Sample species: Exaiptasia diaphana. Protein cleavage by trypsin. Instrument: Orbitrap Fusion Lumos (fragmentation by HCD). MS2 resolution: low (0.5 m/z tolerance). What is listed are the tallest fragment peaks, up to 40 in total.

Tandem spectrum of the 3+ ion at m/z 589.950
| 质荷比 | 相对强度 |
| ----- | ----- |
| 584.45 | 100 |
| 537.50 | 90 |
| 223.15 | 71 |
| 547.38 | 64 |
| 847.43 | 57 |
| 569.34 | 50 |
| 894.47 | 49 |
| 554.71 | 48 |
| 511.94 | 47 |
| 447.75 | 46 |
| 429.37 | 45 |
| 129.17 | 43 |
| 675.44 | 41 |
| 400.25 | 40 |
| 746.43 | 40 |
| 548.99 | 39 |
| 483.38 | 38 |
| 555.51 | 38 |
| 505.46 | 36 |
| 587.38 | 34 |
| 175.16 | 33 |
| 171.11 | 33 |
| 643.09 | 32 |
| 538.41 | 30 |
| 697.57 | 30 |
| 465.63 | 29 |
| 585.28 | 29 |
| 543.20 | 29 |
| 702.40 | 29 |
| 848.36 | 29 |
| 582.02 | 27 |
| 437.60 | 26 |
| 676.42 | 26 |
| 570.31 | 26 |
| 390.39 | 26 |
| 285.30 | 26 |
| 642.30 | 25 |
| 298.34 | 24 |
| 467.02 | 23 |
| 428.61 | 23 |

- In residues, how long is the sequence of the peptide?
  The peptide has 15 residues.

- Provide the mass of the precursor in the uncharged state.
  The neutral mass is 1766.828 Da, from (m/z − 1.00728) × 3.

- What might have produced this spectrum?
  HGRDEIADQAKENER [0.99]

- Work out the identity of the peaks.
  175.16: y1, 675.44: y5, 746.43: y6, 437.60: y7++, 587.38: y10++, 298.34: b5++, 390.39: b7++, 894.47: b8, 447.75: b8++, 511.94: b9++, 547.38: y4 or b10++

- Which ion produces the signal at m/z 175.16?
  m/z 175.16 = y1; the last residue (R), charge 1+.

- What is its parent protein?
  Uncharacterized protein (A0A913XA20), residues 1662 to 1676.

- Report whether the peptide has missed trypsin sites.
  2 skipped, after R3 and K11.

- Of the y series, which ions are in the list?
  y1, y5, y6, y7 and y10.